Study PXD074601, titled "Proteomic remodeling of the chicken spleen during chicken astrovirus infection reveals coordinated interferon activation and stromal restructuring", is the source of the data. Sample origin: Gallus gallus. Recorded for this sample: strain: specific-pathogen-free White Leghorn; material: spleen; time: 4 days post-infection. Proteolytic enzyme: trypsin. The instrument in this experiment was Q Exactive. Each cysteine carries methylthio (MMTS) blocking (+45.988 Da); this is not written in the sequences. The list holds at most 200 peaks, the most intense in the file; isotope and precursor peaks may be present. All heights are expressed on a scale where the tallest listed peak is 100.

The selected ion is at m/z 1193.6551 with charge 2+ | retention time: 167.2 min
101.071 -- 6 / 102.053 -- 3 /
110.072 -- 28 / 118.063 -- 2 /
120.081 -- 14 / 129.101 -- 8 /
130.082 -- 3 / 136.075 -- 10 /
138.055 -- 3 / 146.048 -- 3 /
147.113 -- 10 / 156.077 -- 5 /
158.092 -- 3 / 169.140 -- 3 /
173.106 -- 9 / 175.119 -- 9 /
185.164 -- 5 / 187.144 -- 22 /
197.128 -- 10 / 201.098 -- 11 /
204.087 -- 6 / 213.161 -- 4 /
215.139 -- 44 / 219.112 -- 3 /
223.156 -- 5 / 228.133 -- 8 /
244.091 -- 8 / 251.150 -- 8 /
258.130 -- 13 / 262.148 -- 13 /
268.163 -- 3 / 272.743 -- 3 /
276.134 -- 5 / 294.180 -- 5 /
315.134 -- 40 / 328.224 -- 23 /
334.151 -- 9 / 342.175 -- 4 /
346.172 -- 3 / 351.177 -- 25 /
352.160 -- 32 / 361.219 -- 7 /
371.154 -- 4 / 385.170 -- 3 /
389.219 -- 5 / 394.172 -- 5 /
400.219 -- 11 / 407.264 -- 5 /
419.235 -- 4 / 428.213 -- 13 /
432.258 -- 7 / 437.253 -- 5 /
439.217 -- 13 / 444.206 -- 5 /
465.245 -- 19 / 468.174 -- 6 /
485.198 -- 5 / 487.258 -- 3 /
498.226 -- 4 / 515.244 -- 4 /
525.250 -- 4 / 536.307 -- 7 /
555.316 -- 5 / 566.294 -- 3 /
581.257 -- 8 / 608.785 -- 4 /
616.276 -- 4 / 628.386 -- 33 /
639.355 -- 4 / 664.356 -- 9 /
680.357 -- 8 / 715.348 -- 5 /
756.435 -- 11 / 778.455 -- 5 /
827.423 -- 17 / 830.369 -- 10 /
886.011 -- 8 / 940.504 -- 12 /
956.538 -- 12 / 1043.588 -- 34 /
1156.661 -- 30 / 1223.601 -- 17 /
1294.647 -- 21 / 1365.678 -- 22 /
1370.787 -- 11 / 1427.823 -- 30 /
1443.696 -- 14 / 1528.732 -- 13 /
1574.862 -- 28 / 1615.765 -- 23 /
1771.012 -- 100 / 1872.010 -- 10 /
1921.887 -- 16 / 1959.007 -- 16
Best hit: AENLSTPVFGTILSSLQPVAVSR (firm, 99%)
Modifications: none
Bonds covered: 16 of 22
Fragment ions: 175.119 -> y(1); 262.148 -> y(2); 361.219 -> y(3); 432.258 -> y(4); 628.386 -> y(6); 756.435 -> y(7); 956.538 -> y(9); 1043.588 -> y(10); 1156.661 -> y(11); 1370.787 -> y(13); 1427.823 -> y(14); 1574.862 -> y(15); 1771.012 -> y(17); 886.011 -> y(17)++; 315.134 -> b(3); 428.213 -> b(4); 515.244 -> b(5); 158.092 -> y(1)-NH3; 498.226 -> b(5)-NH3; 400.219 -> a(4); 268.163 -> internal-PVA; 444.206 -> internal-ENLS; 101.071 -> Imm-Q; 120.081 -> Imm-F
Another precursor seems to contribute: TLIVNNLSYAASEETLQELFK, charge 2, m/z 1192.12; its peaks: 147.113 -> y(1); 215.139 -> b(2); 294.180 -> y(2); 328.224 -> b(3); 407.264 -> y(3); 536.307 -> y(4); 1294.647 -> y(11)